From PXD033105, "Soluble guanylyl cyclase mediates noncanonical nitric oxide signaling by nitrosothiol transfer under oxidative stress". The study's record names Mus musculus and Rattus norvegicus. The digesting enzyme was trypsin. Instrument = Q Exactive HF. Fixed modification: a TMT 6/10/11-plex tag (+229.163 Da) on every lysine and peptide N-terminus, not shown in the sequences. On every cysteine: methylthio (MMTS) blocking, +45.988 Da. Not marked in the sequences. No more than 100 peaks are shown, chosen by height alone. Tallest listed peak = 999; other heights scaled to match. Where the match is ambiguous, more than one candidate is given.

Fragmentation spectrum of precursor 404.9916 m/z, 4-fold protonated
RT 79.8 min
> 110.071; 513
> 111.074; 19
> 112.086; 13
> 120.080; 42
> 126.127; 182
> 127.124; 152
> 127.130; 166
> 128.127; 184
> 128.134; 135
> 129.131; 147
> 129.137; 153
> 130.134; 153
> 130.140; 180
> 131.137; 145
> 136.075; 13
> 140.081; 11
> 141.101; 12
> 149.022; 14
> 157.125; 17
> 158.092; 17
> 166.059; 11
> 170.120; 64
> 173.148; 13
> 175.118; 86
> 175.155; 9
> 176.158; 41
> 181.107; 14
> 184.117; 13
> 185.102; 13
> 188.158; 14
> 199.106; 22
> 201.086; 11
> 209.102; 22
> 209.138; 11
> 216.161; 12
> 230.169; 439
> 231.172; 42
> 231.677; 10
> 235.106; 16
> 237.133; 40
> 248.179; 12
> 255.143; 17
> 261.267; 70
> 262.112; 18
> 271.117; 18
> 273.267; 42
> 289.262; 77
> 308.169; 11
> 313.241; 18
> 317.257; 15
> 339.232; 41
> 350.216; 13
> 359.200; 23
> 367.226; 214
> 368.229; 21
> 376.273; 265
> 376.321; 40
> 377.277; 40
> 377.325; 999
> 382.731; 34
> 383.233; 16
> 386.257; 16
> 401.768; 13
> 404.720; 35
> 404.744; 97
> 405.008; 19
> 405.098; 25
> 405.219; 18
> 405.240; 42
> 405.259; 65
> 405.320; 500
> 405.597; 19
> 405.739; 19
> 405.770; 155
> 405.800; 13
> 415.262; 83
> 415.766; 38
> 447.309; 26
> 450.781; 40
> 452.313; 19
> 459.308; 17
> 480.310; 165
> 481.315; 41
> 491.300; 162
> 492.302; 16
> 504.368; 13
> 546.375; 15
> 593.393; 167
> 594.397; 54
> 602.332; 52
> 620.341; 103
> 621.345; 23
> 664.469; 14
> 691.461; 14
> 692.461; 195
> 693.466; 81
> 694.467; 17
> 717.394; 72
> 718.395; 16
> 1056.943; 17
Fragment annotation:
y1+ +K	376.273
y2+ +D	491.300
y3+ +E	620.341
y4+ +P	717.394
y4++	359.200
b1+ +H	367.226
b1++	184.117
b2+ +L	480.310
b3+ +L	593.393
b4+ +V	692.461
b5++ +H	415.262
b6++ +A	450.781
y3-H2O+	602.332
a1+	339.232
a2+	452.313
a4+	664.469
internal-HA-CO	181.107
internal-HA	209.102
internal-VH-CO	209.138
internal-VH	237.133
internal-VHA	308.169
internal-LVH	350.216
internal-VHAP	405.219
immonium H	110.071
cleaved tag	230.169
reporter	126.127
reporter	127.124
reporter	127.130
reporter	128.127
reporter	128.134
reporter	129.131
reporter	129.137
reporter	130.134
reporter	130.140
reporter	131.137
immonium H M+1	111.074
cleaved tag M+1	231.172
b1+ M+1	368.229
y1+ M+1	377.277
b5++ M+1	415.766
b2+ M+1	481.315
y2+ M+1	492.302
b3+ M+1	594.397
y3+ M+1	621.345
b4+ M+1	693.466
b4+ M+2	694.467
y4+ M+1	718.395
Likeliest peptide: HLLVHAPEDK [99%]
PTMs: only the fixed ones; Chemical formula: C68[13C]8H123N17[15N]2O19; Precursor error: -4.9 ppm; Intensity explained: 61%; Bonds covered: 9 of 9; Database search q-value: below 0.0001; Neutral mass: 1615.937 Da